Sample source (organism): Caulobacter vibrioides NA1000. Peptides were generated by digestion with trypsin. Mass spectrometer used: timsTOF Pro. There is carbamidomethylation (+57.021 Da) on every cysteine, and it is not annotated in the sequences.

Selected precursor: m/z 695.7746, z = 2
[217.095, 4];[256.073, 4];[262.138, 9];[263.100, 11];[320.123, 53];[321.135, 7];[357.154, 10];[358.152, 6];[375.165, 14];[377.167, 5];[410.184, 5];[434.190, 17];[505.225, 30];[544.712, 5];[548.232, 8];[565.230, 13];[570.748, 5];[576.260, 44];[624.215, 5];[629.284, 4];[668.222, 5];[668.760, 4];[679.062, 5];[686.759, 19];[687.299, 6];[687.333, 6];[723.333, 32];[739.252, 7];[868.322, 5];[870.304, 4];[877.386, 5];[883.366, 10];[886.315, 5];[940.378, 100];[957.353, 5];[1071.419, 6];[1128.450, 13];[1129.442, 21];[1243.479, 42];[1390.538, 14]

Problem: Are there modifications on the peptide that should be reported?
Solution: The answer is no.

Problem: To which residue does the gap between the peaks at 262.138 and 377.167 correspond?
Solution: Difference 115.029, in line with aspartate (D) (residue mass 115.027).

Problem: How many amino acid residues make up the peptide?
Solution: A total of 13 residues.

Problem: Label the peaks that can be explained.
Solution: y2 at 262.138, y3 at 377.167, y4 at 434.190, y5 at 505.225, y6 at 576.260, y7 at 723.333, y8 at 883.366, y9 at 940.378, y10 at 1071.419, y11 at 1128.450, y12 at 1243.479, b2 at 263.100, b3 at 320.123, b6 at 668.222, b8 at 886.315, b9 at 957.353, b8-H2O at 868.322, parent-H2O^2+ at 686.759, parent at 1390.538

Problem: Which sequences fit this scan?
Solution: FDGMGCFAAGDDK (0.99)